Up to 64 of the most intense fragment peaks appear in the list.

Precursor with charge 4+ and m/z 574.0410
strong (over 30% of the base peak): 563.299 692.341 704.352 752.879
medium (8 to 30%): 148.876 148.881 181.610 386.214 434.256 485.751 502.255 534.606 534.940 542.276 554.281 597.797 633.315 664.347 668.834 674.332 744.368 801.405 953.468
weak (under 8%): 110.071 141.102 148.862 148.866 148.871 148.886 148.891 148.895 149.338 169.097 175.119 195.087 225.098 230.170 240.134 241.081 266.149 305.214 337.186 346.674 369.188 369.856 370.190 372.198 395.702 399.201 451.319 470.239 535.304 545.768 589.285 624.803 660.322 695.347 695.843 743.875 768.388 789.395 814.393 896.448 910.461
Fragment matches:
  175.119 y1 +R
  386.214 y4 +PGG
  485.751 y9^2+
  554.281 y10^2+ +H
  369.856 y10^3+
  597.797 y11^2+ +S
  633.315 y12^2+ +A
  668.834 y13^2+ +A
  704.352 y14^2+ +A
  752.879 y15^2+ +P
  502.255 y15^3+
  801.405 y16^2+ +P
  534.606 y16^3+
  434.256 b1 +(tmtpro)-E
  563.299 b2 +E
  692.341 b3 +E
  789.395 b4 +P
  369.188 y4-NH3
  768.388 y7-NH3
  896.448 y8-NH3
  953.468 y9-NH3
  545.768 y10-NH3^2+
  589.285 y11-NH3^2+
  624.803 y12-NH3^2+
  660.322 y13-NH3^2+
  695.347 y14-H2O^2+
  695.843 y14-NH3^2+
  743.875 y15-H2O^2+
  744.368 y15-NH3^2+
  674.332 b3-H2O
  535.304 a2
  664.347 a3
  141.102 internal-PA-CO
  169.097 internal-PA
  195.087 internal-HG
  225.098 internal-SH
  240.134 internal-PAA
  266.149 internal-PPA
  337.186 internal-PPAA
  110.071 imm H
  305.214 tag ion
  370.190 y10^3+ isotope
  534.940 y16^3+ isotope
Assignment: (tmtpro)-EEEPPAAASHGQGWRPGGR, 0.99
PTMs: a TMTpro tag on the N-terminus | Elemental formula: C92[13C]7H150N30[15N]2O31 | Monoisotopic mass: 2292.1320 Da | Precursor mass error: +1.2 ppm | Backbone bonds with an ion: 12 of 18 | Organism: Homo sapiens | Order taken from the database: G11-R15, P16-G18

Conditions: In terms of species, the sample is from Homo sapiens. Experimental condition: material: Merkel cell carcinoma cells. The protein sample was treated with trypsin for digestion. Measured on Orbitrap Eclipse (HCD).